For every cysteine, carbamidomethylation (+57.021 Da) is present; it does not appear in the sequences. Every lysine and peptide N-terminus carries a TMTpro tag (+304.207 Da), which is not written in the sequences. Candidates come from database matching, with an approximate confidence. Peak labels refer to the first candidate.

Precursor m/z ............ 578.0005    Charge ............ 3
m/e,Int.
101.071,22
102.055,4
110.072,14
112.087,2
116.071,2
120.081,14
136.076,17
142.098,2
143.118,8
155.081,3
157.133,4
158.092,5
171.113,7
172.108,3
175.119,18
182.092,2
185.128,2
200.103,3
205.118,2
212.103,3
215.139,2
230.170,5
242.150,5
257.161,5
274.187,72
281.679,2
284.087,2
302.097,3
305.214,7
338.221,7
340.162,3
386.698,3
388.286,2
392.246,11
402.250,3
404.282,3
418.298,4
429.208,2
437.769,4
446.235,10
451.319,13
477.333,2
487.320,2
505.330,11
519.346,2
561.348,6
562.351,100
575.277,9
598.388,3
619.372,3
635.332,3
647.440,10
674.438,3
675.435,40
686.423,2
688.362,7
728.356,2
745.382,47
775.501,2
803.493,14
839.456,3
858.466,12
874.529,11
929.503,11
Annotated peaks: y1 +R = 175.119, y2 +V = 274.187, y4 +GD = 446.235, y5 +E = 575.277, y6 +L = 688.362, y7 +G = 745.382, y8 +I = 858.466, y9 +A = 929.503, b1 +S = 392.246, b2 +L = 505.330, b3 +G = 562.351, b4 +I = 675.435, b5 +Q = 803.493, b6 +A = 874.529, y1-NH3 = 158.092, y2-NH3 = 257.161, y4-NH3 = 429.208, y7-NH3 = 728.356, b2-H2O = 487.320, a2 = 477.333, a4 = 647.440, a5 = 775.501, internal LG-CO = 143.118, internal AI-CO = 157.133, internal LG = 171.113, internal QA-CO = 172.108, internal AI = 185.128, internal QA = 200.103, internal IQ = 242.150, internal EGD-H2O = 284.087, internal EGD = 302.097, imm(Q) = 101.071, imm(E) = 102.055, imm(R-NH3) = 112.087, tag ion = 305.214
Plausible peptides:
* SLGIQAIGLEGDVR | 0.99
PTMs: only the fixed ones; Formula: C69[13C]7H131N19[15N]2O24; Calculated monoisotopic mass: 1730.9851 Da; Error: -3.2 ppm; Share of listed intensity explained: 78%; Measured neutral mass: 1730.980 Da

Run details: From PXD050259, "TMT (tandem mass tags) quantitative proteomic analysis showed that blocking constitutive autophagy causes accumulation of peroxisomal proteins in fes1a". The specimen is from Arabidopsis thaliana. Experimental condition: material: seedlings; medium: MS solid medium. Protease for the digest: trypsin. Tandem mass spectra were obtained on Q Exactive HF by means of HCD fragmentation.